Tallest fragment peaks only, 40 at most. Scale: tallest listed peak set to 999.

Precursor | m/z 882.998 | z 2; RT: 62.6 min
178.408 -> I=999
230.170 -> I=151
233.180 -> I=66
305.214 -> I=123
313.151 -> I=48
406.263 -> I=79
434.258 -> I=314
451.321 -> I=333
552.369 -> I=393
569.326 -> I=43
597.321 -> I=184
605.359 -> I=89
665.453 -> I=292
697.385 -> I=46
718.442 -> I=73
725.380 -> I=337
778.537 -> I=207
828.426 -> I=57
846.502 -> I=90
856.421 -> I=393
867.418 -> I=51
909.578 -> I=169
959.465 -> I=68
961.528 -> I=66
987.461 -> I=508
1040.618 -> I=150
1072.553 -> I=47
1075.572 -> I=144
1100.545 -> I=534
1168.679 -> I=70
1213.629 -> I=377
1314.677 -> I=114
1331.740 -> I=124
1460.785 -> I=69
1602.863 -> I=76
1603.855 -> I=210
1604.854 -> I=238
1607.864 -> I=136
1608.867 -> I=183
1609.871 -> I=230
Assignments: 451.321 [y1 +K[TMTpro]]; 552.369 [y2 +T]; 665.453 [y3 +L]; 778.537 [y4 +L]; 909.578 [y5 +M]; 1040.618 [y6 +M]; 1168.679 [y7 +Q]; 1331.740 [y8 +Y]; 434.258 [b1 +[TMTpro]-E]; 597.321 [b2 +Y]; 725.380 [b3 +Q]; 856.421 [b4 +M]; 987.461 [b5 +M]; 1100.545 [b6 +L]; 1213.629 [b7 +L]; 1314.677 [b8 +T]; 406.263 [a1]; 569.326 [a2]; 697.385 [a3]; 828.426 [a4]; 959.465 [a5]; 1072.553 [a6]; 305.214 [tag ion]
Assignment: [TMTpro]-EYQMMLLTK[TMTpro]
Chance of being right: 0.99
PTMs: a TMTpro tag on the N-terminus and a TMTpro tag on K9; Intensity explained: 63%; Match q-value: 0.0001; Protein match: Arginine/serine-rich protein PNISR (PNISR, Q8TF01); Protein positions: 331-339; Protein's organism: Homo sapiens; Observed mass: 1763.981 Da; Stretches of unproven order: none

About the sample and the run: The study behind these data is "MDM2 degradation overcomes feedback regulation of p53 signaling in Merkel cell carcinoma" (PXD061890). Source organism: Homo sapiens. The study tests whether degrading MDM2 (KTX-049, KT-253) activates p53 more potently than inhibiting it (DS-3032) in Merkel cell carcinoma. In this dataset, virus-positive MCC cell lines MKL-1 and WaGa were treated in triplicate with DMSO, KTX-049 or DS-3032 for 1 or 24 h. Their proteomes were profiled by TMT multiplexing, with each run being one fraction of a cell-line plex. The digest was prepared with trypsin. The peptide ions were fragmented by HCD; the mass spectrometer was Orbitrap Fusion Lumos.